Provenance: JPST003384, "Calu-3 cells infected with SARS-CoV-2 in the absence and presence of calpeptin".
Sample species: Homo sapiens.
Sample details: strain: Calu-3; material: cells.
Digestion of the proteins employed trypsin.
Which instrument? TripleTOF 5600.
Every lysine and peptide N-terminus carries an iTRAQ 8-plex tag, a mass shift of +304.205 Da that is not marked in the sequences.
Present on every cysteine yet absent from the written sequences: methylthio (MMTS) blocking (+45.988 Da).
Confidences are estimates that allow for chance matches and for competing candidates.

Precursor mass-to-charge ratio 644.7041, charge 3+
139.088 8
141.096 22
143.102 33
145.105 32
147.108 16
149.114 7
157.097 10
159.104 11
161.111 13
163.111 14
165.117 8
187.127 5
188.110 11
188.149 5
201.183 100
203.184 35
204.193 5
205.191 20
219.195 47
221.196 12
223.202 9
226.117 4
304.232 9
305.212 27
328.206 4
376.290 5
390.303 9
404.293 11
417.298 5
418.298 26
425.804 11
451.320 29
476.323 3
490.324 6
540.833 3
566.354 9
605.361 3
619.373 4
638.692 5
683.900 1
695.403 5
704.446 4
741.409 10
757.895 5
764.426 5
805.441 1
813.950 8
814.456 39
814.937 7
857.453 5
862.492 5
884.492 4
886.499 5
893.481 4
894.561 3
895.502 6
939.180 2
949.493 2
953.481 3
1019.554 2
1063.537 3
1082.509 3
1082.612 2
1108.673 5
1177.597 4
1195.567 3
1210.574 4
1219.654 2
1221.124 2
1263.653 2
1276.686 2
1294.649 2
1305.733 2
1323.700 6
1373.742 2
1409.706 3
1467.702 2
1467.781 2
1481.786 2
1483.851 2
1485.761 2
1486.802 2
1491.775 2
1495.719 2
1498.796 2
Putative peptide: LKEEEEDK
Probability correct: 99%
PTMs: only the fixed ones | Formula: C63[13C]21H142N19[15N]3O28 | Monoisotopic mass: 1931.0980 Da | Share of listed intensity explained: 19% | Bonds covered: 7 of 7 | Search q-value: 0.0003 | Taxon: Homo sapiens | Observed mass: 1931.090 Da | Stretches of unproven order: none
Peak labels:
451.320,y1 +K
566.354,y2 +D
953.481,y5 +EEE
1082.509,y6 +E
418.298,b1 +L
425.804,b2 2+ +K
490.324,b3 2+ +E
1108.673,b4 +E
619.373,b5 2+ +E
683.900,b6 2+ +E
1481.786,b7 +D
741.409,b7 2+
390.303,a1
638.692,precursor-H2O 3+
305.212,intact tag